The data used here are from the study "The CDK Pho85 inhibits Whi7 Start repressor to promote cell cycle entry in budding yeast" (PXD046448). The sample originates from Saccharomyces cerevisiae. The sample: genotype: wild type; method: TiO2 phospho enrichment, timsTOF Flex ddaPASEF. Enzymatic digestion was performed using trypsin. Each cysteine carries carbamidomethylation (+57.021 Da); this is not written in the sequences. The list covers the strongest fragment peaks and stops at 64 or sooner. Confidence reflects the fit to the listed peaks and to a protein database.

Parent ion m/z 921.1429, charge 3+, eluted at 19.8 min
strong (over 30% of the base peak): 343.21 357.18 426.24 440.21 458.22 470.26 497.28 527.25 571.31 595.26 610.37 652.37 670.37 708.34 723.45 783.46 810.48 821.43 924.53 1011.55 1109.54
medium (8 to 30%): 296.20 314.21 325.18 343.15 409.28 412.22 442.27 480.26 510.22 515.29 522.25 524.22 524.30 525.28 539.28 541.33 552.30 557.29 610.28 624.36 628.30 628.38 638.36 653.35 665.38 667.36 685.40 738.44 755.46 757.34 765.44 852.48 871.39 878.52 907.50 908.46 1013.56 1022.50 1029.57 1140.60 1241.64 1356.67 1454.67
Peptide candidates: {"VLTINELISPNLDTESNSLLAT(+79.97)PAR": "99%"}
Modified residues: phosphorylation on T22; Chemical formula: C116H198N31O44P; Calculated mass: 2760.3947 Da; Matched intensity: 74%; Bonds covered: 13 of 24; Source protein: Protein SRL3 (SRL3, P36167); Protein positions: 19-43; Organism: Saccharomyces cerevisiae; Observed mass: 2760.407 Da; Residues the ladder does not order: V1-T3, I4-N5, I8-L12, D13-E15, P23-R25
Fragment matches:
* 343.21 = y3
* 524.22 = y4
* 595.26 = y5
* 708.34 = y6
* 821.43 = y7
* 908.46 = y8
* 1022.50 = y9
* 1109.54 = y10
* 1454.67 = y13
* 314.21 = b3
* 541.33 = b5
* 670.37 = b6
* 783.46 = b7
* 426.24 = y4-H3PO4
* 497.28 = y5-H3PO4
* 610.37 = y6-H3PO4
* 723.45 = y7-H3PO4
* 810.48 = y8-H3PO4
* 924.53 = y9-H3PO4
* 1011.55 = y10-H3PO4
* 1140.60 = y11-H3PO4
* 1241.64 = y12-H3PO4
* 1356.67 = y13-H3PO4
* 296.20 = b3-H2O
* 409.28 = b4-H2O
* 524.30 = b5-NH3
* 652.37 = b6-H2O
* 653.35 = b6-NH3
* 765.44 = b7-H2O
* 878.52 = b8-H2O
* 755.46 = a7
* 325.18 = PNL internal
* 357.18 = INE internal
* 412.22 = ISPN internal
* 440.21 = PNLD internal
* 442.27 = LTIN internal
* 458.22 = TINE internal
* 470.26 = INEL internal